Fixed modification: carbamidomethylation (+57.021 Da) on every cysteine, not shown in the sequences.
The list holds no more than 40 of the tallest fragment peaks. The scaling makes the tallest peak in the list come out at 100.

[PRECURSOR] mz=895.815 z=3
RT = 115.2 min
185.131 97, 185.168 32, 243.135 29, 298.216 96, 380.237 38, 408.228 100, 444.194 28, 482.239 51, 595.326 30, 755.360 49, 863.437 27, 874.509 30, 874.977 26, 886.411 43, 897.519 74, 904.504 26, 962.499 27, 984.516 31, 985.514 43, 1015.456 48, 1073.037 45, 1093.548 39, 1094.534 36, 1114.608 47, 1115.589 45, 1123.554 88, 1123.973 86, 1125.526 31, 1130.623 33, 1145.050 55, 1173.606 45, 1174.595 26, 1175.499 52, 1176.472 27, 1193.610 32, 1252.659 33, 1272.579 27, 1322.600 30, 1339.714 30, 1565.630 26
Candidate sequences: unassigned
Measured neutral mass: 2684.423 Da

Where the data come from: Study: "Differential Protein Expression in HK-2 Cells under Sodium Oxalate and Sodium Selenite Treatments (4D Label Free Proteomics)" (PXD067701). Sample species: Homo sapiens. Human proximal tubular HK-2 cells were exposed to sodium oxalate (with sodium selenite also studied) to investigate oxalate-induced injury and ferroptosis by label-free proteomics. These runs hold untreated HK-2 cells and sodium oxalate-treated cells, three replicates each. Digestion was done with trypsin. Acquired on Q Exactive with HCD.